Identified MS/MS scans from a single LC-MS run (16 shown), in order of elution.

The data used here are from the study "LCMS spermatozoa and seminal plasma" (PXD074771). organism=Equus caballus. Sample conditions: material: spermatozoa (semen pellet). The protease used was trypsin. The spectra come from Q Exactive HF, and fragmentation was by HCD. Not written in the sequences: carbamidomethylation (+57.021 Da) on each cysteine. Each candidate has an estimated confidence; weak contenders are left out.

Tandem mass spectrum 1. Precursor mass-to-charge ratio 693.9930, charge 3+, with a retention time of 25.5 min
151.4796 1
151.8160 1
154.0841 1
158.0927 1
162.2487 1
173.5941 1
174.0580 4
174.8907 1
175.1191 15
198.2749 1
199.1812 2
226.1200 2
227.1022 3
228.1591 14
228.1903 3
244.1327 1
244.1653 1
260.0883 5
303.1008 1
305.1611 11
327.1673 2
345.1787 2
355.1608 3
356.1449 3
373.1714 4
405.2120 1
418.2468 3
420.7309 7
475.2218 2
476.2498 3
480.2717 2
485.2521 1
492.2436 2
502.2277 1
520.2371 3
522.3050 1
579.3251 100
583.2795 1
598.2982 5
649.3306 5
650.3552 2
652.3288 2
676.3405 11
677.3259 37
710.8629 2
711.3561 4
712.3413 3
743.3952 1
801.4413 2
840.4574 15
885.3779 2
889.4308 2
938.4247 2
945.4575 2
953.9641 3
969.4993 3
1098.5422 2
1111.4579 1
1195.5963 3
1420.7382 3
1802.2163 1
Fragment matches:
| m/z | ion |
|---|---|
| 174.0580 | b1+ |
| 244.1327 | y2-H2O+ |
| 303.1008 | b2+ |
| 420.7309 | y7++ |
| 476.2498 | y8-H2O++ |
| 485.2521 | y8++ |
| 598.2982 | y10++ |
| 710.8629 | y13++ |
| 743.3952 | y6+ |
| 840.4574 | y7+ |
| 885.3779 | b8+ |
| 889.4308 | y16++ |
| 945.4575 | y17-NH3++ |
| 953.9641 | y17++ |
| 969.4993 | y8+ |
| 1098.5422 | y9+ |
| 1111.4579 | b10+ |
| 1195.5963 | y10+ |
Peptide: (ac)-MENDKPGAPEEPEVRPDK, 90%
Modified residues: acetylation on the N-terminus | Elemental formula: C87H138N24O33S | Mass error: -0.3 ppm | From protein: Thioredoxin domain containing 2 (TXNDC2, F6TRG1) | Taxon: Equus caballus

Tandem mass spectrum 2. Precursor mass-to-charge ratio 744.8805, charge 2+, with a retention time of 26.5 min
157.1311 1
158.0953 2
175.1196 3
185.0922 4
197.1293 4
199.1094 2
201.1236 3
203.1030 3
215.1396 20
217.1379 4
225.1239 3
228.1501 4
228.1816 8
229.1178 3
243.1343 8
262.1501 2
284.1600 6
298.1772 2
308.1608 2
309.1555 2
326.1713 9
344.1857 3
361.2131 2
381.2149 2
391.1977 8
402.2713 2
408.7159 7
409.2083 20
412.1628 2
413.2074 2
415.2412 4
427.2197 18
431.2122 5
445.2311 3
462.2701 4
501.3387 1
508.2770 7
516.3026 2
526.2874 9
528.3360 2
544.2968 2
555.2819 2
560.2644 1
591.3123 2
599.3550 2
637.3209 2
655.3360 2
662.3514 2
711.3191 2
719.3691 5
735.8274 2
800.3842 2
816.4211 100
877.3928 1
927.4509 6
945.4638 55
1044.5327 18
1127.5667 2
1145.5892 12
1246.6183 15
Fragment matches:
| m/z | ion |
|---|---|
| 158.0953 | y1-NH3+ |
| 175.1196 | y1+ |
| 185.0922 | int TT-H2O |
| 201.1236 | int TV |
| 203.1030 | int TT |
| 215.1396 | a2+ |
| 225.1239 | b2-H2O+ |
| 229.1178 | int VE |
| 243.1343 | b2+ |
| 262.1501 | y2+ |
| 326.1713 | b3-H2O+ |
| 344.1857 | b3+ |
| 361.2131 | y3+ |
| 408.7159 | y8++ |
| 427.2197 | b4-H2O+ |
| 431.2122 | int TTVE |
| 445.2311 | b4+ |
| 462.2701 | y4+ |
| 516.3026 | a5+ |
| 526.2874 | b5-H2O+ |
| 544.2968 | b5+ |
| 555.2819 | int PGAETV |
| 591.3123 | y5+ |
| 655.3360 | b6-H2O+ |
| 662.3514 | y6+ |
| 719.3691 | y7+ |
| 816.4211 | y8+ |
| 927.4509 | y9-H2O+ |
| 945.4638 | y9+ |
| 1044.5327 | y10+ |
| 1127.5667 | y11-H2O+ |
| 1145.5892 | y11+ |
| 1246.6183 | y12+ |
Peptide: EITTVEPGAETVSR, 99%
Modified residues: none | Elemental formula: C62H105N17O25 | Mass error: -0.2 ppm | From protein: Hormone-sensitive lipase (LIPE, A0A5F5PSX1) | Taxon: Equus caballus

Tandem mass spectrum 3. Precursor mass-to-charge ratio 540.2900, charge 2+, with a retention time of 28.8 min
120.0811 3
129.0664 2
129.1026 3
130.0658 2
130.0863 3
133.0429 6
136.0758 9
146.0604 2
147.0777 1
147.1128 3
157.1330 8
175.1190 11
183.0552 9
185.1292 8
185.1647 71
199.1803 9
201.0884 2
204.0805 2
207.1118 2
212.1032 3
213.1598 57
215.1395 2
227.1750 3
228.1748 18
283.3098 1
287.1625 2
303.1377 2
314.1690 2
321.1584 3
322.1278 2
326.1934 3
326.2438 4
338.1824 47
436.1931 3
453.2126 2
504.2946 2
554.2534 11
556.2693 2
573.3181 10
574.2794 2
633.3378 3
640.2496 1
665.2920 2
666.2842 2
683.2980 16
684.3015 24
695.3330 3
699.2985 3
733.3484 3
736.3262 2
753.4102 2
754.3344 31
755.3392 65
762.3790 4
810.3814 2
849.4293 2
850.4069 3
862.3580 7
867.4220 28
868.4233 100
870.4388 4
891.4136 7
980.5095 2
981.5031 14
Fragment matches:
| m/z | ion |
|---|---|
| 136.0758 | Y immonium |
| 157.1330 | int LA-CO |
| 175.1190 | y1+ |
| 185.1292 | int LA |
| 185.1647 | a2+ |
| 199.1803 | int LL-CO |
| 201.0884 | int AE |
| 213.1598 | b2+ |
| 227.1750 | int LL |
| 314.1690 | int LAE |
| 321.1584 | y2-NH3+ |
| 326.2438 | b3+ |
| 338.1824 | y2+ |
| 453.2126 | y3+ |
| 554.2534 | y4+ |
| 665.2920 | y5-H2O+ |
| 683.2980 | y5+ |
| 736.3262 | y6-H2O+ |
| 754.3344 | y6+ |
| 867.4220 | y7+ |
| 980.5095 | y8+ |
Peptide: VLLAETDYR, 99%
Modified residues: none | Elemental formula: C48H78N12O16 | Mass error: -0.4 ppm | From protein: Lipocalin 9 (LCN9, F7AXE4) | Taxon: Equus caballus

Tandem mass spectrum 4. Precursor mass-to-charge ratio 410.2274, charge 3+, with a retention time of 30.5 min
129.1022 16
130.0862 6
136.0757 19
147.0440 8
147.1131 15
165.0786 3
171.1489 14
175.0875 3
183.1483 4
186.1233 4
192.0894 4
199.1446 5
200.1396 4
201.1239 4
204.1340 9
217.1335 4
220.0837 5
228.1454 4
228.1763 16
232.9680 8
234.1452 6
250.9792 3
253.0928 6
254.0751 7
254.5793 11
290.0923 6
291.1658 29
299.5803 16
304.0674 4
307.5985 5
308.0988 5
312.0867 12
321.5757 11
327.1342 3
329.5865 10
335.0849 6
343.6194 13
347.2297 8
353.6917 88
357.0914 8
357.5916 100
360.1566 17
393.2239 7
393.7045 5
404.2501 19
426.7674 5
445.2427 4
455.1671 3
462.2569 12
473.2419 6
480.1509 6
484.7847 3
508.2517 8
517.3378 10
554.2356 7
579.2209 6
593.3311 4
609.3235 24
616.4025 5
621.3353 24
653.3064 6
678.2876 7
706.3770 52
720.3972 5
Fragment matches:
| m/z | ion |
|---|---|
| 129.1022 | y1-H2O+ |
| 130.0862 | y1-NH3+ |
| 147.1131 | y1+ |
| 186.1233 | y2-H2O+ |
| 204.1340 | y2+ |
| 291.1658 | y3+ |
| 404.2501 | y4+ |
| 426.7674 | y8++ |
| 517.3378 | y5+ |
| 616.4025 | y6+ |
Peptide: NFDHVVLLSGK, 90%
Modified residues: none | Elemental formula: C56H89N15O16 | Mass error: -0.7 ppm | From protein: ADAM metallopeptidase domain 7 (ADAM7, A0A3Q2GXG2) | Taxon: Equus caballus

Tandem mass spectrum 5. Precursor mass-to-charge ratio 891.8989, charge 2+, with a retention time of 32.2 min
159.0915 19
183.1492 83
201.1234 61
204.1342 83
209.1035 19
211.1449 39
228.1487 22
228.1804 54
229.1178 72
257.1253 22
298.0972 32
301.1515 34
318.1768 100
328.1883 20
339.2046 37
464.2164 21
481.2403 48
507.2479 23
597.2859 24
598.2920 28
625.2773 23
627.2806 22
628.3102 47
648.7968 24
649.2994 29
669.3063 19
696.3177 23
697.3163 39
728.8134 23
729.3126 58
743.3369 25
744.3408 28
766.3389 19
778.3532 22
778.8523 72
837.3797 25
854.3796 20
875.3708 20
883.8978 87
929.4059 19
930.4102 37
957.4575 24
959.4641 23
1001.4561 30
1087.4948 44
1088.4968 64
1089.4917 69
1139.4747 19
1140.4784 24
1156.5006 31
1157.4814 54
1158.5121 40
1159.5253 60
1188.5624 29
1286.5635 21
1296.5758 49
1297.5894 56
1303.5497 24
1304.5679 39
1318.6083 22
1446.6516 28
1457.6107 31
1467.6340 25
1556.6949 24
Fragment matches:
| m/z | ion |
|---|---|
| 159.0915 | W immonium |
| 201.1234 | a2+ |
| 204.1342 | y2+ |
| 229.1178 | b2+ |
| 301.1515 | y3-NH3+ |
| 318.1768 | y3+ |
| 328.1883 | b3+ |
| 464.2164 | y4-NH3+ |
| 481.2403 | y4+ |
| 625.2773 | b5+ |
| 628.3102 | y5+ |
| 696.3177 | b6+ |
| 743.3369 | y6+ |
| 854.3796 | b8+ |
| 929.4059 | y7+ |
| 1087.4948 | y9+ |
| 1158.5121 | y10+ |
Peptide: EVVCHASAWDFYNGK, 99%
Modified residues: only the fixed ones | Elemental formula: C80H111N21O24S | Mass error: +0.1 ppm | From protein: Angiotensin-converting enzyme (ACE, F6ZSR4) | Taxon: Equus caballus

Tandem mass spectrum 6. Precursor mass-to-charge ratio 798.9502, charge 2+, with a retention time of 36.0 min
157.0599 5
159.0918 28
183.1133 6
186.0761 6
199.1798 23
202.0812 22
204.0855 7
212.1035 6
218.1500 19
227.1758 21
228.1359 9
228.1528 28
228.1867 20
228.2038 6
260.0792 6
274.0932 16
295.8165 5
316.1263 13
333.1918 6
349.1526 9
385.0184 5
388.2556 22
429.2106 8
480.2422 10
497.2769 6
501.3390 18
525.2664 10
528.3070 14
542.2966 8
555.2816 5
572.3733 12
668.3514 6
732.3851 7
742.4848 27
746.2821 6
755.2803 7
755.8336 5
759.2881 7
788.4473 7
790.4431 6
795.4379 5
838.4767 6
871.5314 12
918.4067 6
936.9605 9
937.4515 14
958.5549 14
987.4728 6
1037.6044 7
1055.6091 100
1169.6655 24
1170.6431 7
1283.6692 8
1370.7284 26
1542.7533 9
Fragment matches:
| m/z | ion |
|---|---|
| 199.1798 | a2+ |
| 202.0812 | int SN |
| 212.1035 | int NP |
| 218.1500 | y2+ |
| 227.1758 | b2+ |
| 316.1263 | int SNN |
| 388.2556 | y4+ |
| 429.2106 | int LSNN |
| 501.3390 | y5+ |
| 525.2664 | b5-NH3+ |
| 528.3070 | y11++ |
| 542.2966 | b5+ |
| 555.2816 | int PSEGLA |
| 572.3733 | y6+ |
| 742.4848 | y8+ |
| 790.4431 | p-NH3++ |
| 871.5314 | y9+ |
| 958.5549 | y10+ |
| 1037.6044 | y11-H2O+ |
| 1055.6091 | y11+ |
| 1169.6655 | y12+ |
| 1370.7284 | y14+ |
Peptide: ILSNNPSEGLALGIAK, 99%
Modified residues: none | Elemental formula: C70H121N19O23 | Mass error: -1.5 ppm | From protein: Glutathione synthetase (GSS, A0A9L0TCI5) | Taxon: Equus caballus

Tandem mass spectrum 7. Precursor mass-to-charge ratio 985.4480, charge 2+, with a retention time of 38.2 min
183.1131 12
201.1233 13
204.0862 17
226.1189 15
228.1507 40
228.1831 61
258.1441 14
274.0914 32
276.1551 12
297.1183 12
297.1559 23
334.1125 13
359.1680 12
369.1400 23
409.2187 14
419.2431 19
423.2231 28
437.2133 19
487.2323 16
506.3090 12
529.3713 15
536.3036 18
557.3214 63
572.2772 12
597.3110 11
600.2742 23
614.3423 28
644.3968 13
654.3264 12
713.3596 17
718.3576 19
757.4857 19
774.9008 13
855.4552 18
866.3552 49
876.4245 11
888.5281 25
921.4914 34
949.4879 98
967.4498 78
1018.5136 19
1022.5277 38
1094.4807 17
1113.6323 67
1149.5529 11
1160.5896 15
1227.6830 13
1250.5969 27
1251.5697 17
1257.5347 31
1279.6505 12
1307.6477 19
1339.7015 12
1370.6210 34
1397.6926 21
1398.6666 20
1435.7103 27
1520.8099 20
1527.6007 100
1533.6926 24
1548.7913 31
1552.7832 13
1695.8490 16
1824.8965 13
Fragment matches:
| m/z | ion |
|---|---|
| 409.2187 | a4+ |
| 437.2133 | b4+ |
| 506.3090 | y4+ |
| 600.2742 | b5+ |
| 713.3596 | b6+ |
| 718.3576 | y6-H2O+ |
| 876.4245 | b7+ |
| 1094.4807 | y9+ |
| 1257.5347 | y10+ |
| 1370.6210 | y11+ |
| 1533.6926 | y12+ |
Peptide: ALDHYLYNDEDDLFAR, 90%
Modified residues: none | Elemental formula: C88H124N22O30 | Mass error: -2.0 ppm | From protein: Deoxyribonuclease-1-like 1 (DNASE1L1, F6QK77) | Taxon: Equus caballus
Probable co-eluting peptide: YVRPGGGYVPNFQLFEK/2 at m/z 986.01, with y2+ 276.1551, b3+ 419.2431, y3+ 423.2231, y4+ 536.3036, b9+ 949.4879, y8+ 1022.5277, b11+ 1160.5896, b12+ 1307.6477, b13+ 1435.7103, b14+ 1548.7913, y14+ 1552.7832, b16+ 1824.8965

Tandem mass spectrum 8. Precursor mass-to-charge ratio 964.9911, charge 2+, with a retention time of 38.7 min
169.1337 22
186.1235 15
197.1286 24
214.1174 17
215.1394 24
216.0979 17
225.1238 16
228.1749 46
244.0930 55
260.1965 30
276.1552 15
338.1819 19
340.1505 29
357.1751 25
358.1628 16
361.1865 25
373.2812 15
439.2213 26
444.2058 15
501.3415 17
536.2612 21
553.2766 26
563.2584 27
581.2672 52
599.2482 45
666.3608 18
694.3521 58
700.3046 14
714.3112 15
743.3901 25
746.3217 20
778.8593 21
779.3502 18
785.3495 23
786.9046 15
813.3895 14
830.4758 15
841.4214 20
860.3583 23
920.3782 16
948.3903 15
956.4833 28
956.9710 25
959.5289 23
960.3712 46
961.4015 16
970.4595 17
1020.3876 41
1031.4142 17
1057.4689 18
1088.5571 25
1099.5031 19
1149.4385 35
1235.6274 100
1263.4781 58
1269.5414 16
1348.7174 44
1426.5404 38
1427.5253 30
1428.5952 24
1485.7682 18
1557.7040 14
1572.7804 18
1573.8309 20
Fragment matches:
| m/z | ion |
|---|---|
| 216.0979 | a2+ |
| 244.0930 | b2+ |
| 260.1965 | y2+ |
| 338.1819 | int LSH |
| 340.1505 | b3-NH3+ |
| 357.1751 | b3+ |
| 373.2812 | y3+ |
| 444.2058 | b4+ |
| 501.3415 | y4+ |
| 553.2766 | a5+ |
| 563.2584 | b5-H2O+ |
| 581.2672 | b5+ |
| 666.3608 | a6+ |
| 694.3521 | b6+ |
| 743.3901 | y12++ |
| 778.8593 | b13++ |
| 786.9046 | y13++ |
| 830.4758 | y7+ |
| 841.4214 | b7+ |
| 956.4833 | p-NH3++ |
| 970.4595 | b8+ |
| 1088.5571 | y9+ |
| 1099.5031 | b9+ |
| 1235.6274 | y10+ |
| 1348.7174 | y11+ |
| 1485.7682 | y12+ |
Peptide: NELSHIFEENSQQLLK, 99%
Modified residues: none | Elemental formula: C84H133N23O29 | Mass error: +1.9 ppm | From protein: Defensin beta 129 (DEFB129, F6ZHP3) | Taxon: Equus caballus

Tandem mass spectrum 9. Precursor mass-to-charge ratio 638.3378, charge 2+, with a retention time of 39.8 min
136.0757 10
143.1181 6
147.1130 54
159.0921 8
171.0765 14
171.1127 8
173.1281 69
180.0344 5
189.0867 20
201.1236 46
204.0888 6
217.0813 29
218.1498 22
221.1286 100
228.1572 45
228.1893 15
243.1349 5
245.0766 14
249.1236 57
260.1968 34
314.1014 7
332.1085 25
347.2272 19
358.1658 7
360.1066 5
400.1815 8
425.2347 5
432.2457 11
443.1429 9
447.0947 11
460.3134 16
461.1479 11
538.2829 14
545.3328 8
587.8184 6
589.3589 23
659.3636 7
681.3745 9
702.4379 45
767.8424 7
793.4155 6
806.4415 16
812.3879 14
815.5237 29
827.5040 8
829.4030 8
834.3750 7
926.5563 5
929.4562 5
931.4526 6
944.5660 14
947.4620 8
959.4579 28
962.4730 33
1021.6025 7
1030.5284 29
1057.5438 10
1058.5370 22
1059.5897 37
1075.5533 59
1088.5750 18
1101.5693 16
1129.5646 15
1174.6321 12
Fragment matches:
| m/z | ion |
|---|---|
| 147.1130 | y1+ |
| 189.0867 | a2+ |
| 217.0813 | b2+ |
| 260.1968 | y2+ |
| 314.1014 | b3-H2O+ |
| 332.1085 | b3+ |
| 347.2272 | y3+ |
| 360.1066 | int DDE |
| 443.1429 | b4-H2O+ |
| 460.3134 | y4+ |
| 461.1479 | b4+ |
| 587.8184 | y10++ |
| 589.3589 | y5+ |
| 702.4379 | y6+ |
| 815.5237 | y7+ |
| 926.5563 | y8-H2O+ |
| 929.4562 | b8+ |
| 944.5660 | y8+ |
| 1059.5897 | y9+ |
| 1101.5693 | a10+ |
| 1129.5646 | b10+ |
| 1174.6321 | y10+ |
Peptide: TDDELLELSLK, 99%
Modified residues: none | Elemental formula: C55H94N12O22 | Mass error: +0.4 ppm | From protein: Carboxylic ester hydrolase (LOC100050764, A0A3Q2H8G8) | Taxon: Equus caballus

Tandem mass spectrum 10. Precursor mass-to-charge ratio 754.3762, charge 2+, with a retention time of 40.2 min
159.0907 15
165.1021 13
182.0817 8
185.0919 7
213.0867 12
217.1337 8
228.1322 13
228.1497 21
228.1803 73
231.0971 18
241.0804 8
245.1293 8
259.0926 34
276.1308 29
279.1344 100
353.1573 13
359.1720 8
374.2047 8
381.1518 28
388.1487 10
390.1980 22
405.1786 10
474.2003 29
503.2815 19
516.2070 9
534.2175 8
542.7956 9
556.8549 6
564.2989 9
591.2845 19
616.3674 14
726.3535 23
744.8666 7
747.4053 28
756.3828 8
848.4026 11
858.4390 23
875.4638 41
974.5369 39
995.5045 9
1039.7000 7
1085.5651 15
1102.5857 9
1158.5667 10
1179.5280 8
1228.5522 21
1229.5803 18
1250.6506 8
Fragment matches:
| m/z | ion |
|---|---|
| 231.0971 | a2+ |
| 241.0804 | b2-H2O+ |
| 259.0926 | b2+ |
| 359.1720 | int VQM |
| 374.2047 | y6++ |
| 388.1487 | b3-H2O+ |
| 390.1980 | y3+ |
| 405.1786 | int EFQ |
| 503.2815 | y4+ |
| 516.2070 | b4-H2O+ |
| 534.2175 | b4+ |
| 542.7956 | y9-H2O++ |
| 616.3674 | y5+ |
| 747.4053 | y6+ |
| 858.4390 | y7-NH3+ |
| 875.4638 | y7+ |
| 974.5369 | y8+ |
| 1085.5651 | y9-NH3+ |
| 1102.5857 | y9+ |
Peptide: EEFQVQMLLNEK, 99%
Modified residues: none | Elemental formula: C66H106N16O22S | Mass error: -0.7 ppm

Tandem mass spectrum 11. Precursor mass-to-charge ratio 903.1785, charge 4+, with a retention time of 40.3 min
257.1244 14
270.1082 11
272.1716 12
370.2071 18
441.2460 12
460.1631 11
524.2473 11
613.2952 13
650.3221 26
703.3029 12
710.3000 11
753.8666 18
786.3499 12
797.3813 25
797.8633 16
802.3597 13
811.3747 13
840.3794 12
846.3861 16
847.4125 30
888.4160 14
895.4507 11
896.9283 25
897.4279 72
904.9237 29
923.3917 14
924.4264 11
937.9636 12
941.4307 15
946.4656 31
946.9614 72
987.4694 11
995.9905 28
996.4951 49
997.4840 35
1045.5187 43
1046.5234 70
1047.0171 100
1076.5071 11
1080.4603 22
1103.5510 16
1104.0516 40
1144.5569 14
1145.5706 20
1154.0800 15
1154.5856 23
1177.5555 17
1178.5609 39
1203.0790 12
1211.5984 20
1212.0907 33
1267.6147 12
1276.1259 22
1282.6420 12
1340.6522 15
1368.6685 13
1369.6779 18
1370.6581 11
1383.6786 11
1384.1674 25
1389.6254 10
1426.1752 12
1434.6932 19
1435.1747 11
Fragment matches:
| m/z | ion |
|---|---|
| 257.1244 | int GQA |
| 272.1716 | y2+ |
| 370.2071 | b4+ |
| 441.2460 | b5+ |
| 613.2952 | b7+ |
| 650.3221 | y6+ |
| 797.3813 | y7+ |
| 802.3597 | y14-NH3++ |
| 846.3861 | y15++ |
| 888.4160 | y16-NH3++ |
| 896.9283 | y16++ |
| 946.4656 | y17++ |
| 987.4694 | b28+++ |
| 995.9905 | y18++ |
| 996.4951 | y18++ isotope |
| 1045.5187 | y9+ |
| 1046.5234 | y19++ |
| 1047.0171 | y19++ isotope |
| 1144.5569 | y10+ |
| 1368.6685 | y12+ |
| 1369.6779 | y12+ isotope |
Peptide: AIGQAGDMTSQEDTLTVVTADHSHVFTFGGYTPR, 90%
Modified residues: none | Elemental formula: C156H237N43O54S | Mass error: +0.2 ppm | From protein: Alkaline phosphatase (ALPL, A0A3Q2GYF5) | Taxon: Equus caballus

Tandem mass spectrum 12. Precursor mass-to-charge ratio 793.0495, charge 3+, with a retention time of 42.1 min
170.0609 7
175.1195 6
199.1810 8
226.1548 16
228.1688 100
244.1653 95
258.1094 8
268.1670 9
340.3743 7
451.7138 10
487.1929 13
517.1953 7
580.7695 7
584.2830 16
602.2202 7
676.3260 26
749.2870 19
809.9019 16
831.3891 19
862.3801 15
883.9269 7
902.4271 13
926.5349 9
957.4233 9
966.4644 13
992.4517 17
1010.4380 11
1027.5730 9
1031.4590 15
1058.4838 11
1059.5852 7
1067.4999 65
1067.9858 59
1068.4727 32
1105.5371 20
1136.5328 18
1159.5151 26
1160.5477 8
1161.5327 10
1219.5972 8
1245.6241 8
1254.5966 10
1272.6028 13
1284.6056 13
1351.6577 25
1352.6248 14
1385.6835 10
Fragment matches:
| m/z | ion |
|---|---|
| 226.1548 | y2-H2O+ |
| 244.1653 | y2+ |
| 258.1094 | int EQ |
| 451.7138 | b8++ |
| 487.1929 | int DHFS |
| 831.3891 | b7+ |
| 883.9269 | b15-H2O++ |
| 902.4271 | b8+ |
| 966.4644 | b16++ |
| 992.4517 | y8+ |
| 1031.4590 | b9+ |
| 1058.4838 | b18-H2O++ |
| 1067.4999 | b18++ |
| 1105.5371 | y9+ |
| 1136.5328 | y19-H2O++ |
| 1159.5151 | b10+ |
| 1254.5966 | b11-H2O+ |
| 1272.6028 | b11+ |
| 1385.6835 | b12+ |
Peptide: SREDLTEAEQIIFDHFSDPK, 90%
Modified residues: none | Elemental formula: C104H157N27O37 | Mass error: +1.4 ppm | From protein: Proteasome activator complex subunit 4 (PSME4, A0A3Q2HLW1) | Taxon: Equus caballus

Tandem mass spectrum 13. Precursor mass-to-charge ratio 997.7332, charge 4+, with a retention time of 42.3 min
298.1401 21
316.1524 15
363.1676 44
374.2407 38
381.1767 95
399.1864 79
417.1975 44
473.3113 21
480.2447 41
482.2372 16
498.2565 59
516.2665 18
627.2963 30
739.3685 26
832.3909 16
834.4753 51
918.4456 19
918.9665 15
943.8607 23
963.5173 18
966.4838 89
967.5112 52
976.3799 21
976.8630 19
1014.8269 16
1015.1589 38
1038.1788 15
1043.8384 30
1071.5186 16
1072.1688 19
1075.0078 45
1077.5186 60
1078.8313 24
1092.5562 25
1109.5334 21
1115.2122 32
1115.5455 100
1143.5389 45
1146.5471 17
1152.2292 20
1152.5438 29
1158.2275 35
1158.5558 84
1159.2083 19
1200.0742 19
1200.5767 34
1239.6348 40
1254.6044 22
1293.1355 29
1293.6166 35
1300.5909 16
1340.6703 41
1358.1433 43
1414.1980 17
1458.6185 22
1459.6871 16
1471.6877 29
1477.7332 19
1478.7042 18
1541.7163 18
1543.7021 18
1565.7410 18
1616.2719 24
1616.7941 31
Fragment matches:
| m/z | ion |
|---|---|
| 298.1401 | b3-H2O+ |
| 316.1524 | b3+ |
| 374.2407 | y3+ |
| 399.1864 | b4-H2O+ |
| 417.1975 | b4+ |
| 473.3113 | y4+ |
| 498.2565 | b5-H2O+ |
| 516.2665 | b5+ |
| 627.2963 | b6-H2O+ |
| 739.3685 | y12++ |
| 834.4753 | y7+ |
| 963.5173 | y8+ |
| 966.4838 | y16++ |
| 1014.8269 | y25+++ |
| 1015.1589 | y25+++ isotope |
| 1043.8384 | y26+++ |
| 1075.0078 | y18++ |
| 1077.5186 | b19++ |
| 1092.5562 | y9+ |
| 1115.2122 | y28+++ |
| 1115.5455 | y28+++ isotope |
| 1143.5389 | y19++ |
| 1158.2275 | y29+++ |
| 1158.5558 | y29+++ isotope |
| 1200.0742 | y20++ |
| 1200.5767 | y20++ isotope |
| 1239.6348 | y10+ |
| 1293.1355 | y21++ |
| 1340.6703 | y11+ |
| 1414.1980 | y23++ |
| 1477.7332 | y12+ |
Peptide: EVSTVELTSTNLEWLHGCPPPYHTFEEPTYVNLK, 99%
Modified residues: only the fixed ones | Elemental formula: C181H267N43O57S | Mass error: +0.0 ppm

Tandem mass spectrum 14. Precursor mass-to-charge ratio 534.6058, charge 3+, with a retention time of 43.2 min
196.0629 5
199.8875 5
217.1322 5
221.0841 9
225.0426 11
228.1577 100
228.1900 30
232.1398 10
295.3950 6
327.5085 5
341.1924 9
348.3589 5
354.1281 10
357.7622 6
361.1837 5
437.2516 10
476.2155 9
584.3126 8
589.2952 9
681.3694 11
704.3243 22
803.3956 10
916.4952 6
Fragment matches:
| m/z | ion |
|---|---|
| 232.1398 | y2+ |
| 361.1837 | y3+ |
| 476.2155 | y4+ |
| 589.2952 | y5+ |
| 704.3243 | y6+ |
| 803.3956 | y7+ |
Peptide: GLSDELALVDLDEGR, 90%
Modified residues: none | Elemental formula: C67H112N18O27 | Mass error: +0.7 ppm | From protein: L-lactate dehydrogenase (LDHAL6B, A0A9L0SXS2) | Taxon: Equus caballus

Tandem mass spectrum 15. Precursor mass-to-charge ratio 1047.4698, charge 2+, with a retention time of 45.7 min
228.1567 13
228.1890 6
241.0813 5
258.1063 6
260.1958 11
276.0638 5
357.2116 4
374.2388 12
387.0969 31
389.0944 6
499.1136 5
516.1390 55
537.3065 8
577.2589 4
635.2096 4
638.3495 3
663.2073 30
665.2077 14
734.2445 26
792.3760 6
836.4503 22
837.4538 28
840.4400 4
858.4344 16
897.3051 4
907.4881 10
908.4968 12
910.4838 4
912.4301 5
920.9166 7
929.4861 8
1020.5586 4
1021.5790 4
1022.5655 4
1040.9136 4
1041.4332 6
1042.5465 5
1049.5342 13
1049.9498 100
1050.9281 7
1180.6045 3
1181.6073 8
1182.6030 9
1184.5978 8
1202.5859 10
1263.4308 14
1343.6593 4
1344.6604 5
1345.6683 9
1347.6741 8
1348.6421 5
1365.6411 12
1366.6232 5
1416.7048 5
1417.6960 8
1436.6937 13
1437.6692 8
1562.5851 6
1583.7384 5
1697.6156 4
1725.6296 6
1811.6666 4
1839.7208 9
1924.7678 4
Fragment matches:
| m/z | ion |
|---|---|
| 260.1958 | y2+ |
| 276.0638 | b2+ |
| 357.2116 | y3-NH3+ |
| 374.2388 | y3+ |
| 387.0969 | b3-NH3+ |
| 516.1390 | b4-NH3+ |
| 537.3065 | y4+ |
| 577.2589 | int PTTYN |
| 638.3495 | y5+ |
| 663.2073 | b5-NH3+ |
| 734.2445 | b6-NH3+ |
| 836.4503 | y7+ |
| 897.3051 | b7-NH3+ |
| 907.4881 | y8+ |
| 1020.5586 | y9+ |
| 1180.6045 | y10+ |
| 1343.6593 | y11+ |
| 1344.6604 | y11+ isotope |
Peptide: CDQEFAYCLAPTTYNLK, 99%
Modified residues: only the fixed ones | Elemental formula: C92H136N22O30S2 | Mass error: +0.8 ppm

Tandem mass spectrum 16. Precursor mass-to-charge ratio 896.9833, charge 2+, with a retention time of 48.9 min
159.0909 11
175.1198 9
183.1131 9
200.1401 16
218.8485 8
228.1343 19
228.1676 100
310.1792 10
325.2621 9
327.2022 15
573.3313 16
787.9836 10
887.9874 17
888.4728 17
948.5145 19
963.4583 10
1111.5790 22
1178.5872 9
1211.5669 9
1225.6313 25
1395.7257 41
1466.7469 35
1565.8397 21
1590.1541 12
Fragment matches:
| m/z | ion |
|---|---|
| 175.1198 | y1+ |
| 200.1401 | a2+ |
| 228.1343 | b2+ |
| 310.1792 | b3-NH3+ |
| 327.2022 | b3+ |
| 573.3313 | y5+ |
| 887.9874 | p-H2O++ |
| 888.4728 | p-NH3++ |
| 948.5145 | y8+ |
| 1111.5790 | y9+ |
| 1225.6313 | y10+ |
| 1395.7257 | y12+ |
| 1466.7469 | y13+ |
| 1565.8397 | y14+ |
Peptide: QVVAGLNYFLDVEIGR, 99%
Modified residues: none | Elemental formula: C82H129N21O24 | Mass error: +0.1 ppm | From protein: Cystatin C (CST3, A0A3Q2I5T2) | Taxon: Equus caballus